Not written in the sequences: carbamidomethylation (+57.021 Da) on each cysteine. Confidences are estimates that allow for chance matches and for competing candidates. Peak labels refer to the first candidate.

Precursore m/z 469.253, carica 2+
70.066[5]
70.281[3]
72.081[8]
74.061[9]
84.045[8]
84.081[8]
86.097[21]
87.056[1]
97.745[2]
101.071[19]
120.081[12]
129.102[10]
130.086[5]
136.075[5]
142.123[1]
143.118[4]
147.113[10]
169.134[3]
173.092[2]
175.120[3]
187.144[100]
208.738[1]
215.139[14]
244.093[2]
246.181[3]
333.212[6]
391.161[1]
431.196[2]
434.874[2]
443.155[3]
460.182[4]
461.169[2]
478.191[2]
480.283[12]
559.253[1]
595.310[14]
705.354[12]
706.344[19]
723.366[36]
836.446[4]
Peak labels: 72.081 = imm(V); 74.061 = a1; 84.045 = imm(Q-NH3); 84.081 = imm(K-NH3); 86.097 = imm(L/I); 101.071 = imm(Q); 120.081 = imm(F); 129.102 = y1-H2O; 130.086 = y1-NH3; 147.113 = y1; 187.144 = a2; 215.139 = b2; 244.093 = int. QD; 246.181 = y2; 333.212 = y3; 391.161 = int. QDF; 478.191 = int. QDFS; 480.283 = y4; 595.310 = y5; 705.354 = y6-H2O; 706.344 = y6-NH3; 723.366 = y6; 836.446 = y7
Match: TLQDFSVK
Estimated probability: 99%
Could also be: none
Elemental formula: C42H68N10O14 | Monoisotopic mass: 936.4916 Da | Matched intensity: 88% | Bond coverage: 7 of 7 | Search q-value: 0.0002 | Protein match: Predicted pyrophosphatase or phosphodiesterase, AlkP superfamily (SAMN05444388_102662, A0A1M5JRF8) | Position in protein: 372-379 | Taxon: Flavobacterium johnsoniae | Neutral mass: 936.491 Da | Order taken from the database: none

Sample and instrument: The sample comes from Flavobacterium johnsoniae. Sample details: strain: CJ1827 (streptomycin-resistant derivative of ATCC 17061); material: cell lysate; medium: Casitone Yeast Extract (CYE); extract: anti-GFP co-immunoprecipitation after DSSO cross-linking. Digestion was done with trypsin. Spectra from Q Exactive Plus. Processing: isotope clusters collapsed and converted to charge 1; other peaks left as measured.